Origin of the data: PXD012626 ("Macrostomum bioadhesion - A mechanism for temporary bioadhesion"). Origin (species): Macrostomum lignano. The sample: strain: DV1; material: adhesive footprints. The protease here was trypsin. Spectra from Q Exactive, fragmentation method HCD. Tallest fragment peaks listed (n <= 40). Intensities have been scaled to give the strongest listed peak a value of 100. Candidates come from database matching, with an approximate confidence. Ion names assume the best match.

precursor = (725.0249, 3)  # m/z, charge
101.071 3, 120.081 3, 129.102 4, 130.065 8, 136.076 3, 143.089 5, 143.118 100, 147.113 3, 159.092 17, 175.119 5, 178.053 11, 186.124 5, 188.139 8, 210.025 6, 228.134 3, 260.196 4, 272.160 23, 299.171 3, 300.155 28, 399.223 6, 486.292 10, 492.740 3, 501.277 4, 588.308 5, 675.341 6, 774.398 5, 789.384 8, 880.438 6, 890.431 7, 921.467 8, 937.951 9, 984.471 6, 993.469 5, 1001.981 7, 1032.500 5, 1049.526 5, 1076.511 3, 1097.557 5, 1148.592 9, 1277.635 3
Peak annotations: 175.119 y1 +R; 501.277 y5; 588.308 y6 +S; 675.341 y7 +S; 789.384 y8 +N; 890.431 y9 +T; 1076.511 y10 +W; 880.438 y16^2; 937.951 y17^2 +D; 1001.981 y18^2 +Q; 299.171 b2 +(cam)-IQ; 984.471 b8; 492.740 b8^2; 1097.557 b9 +I; 993.469 y18-17^2; 143.118 a1; 101.071 immonium Q; 159.092 immonium W
Shortlist:
- (cam)-IQDGDRIEIWTNSSGPATR	high, 85%
Elemental formula: C91H145N29O33; Backbone bonds with an ion: 11 of 18; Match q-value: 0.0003; Order taken from the database: G4-E8, G15-T18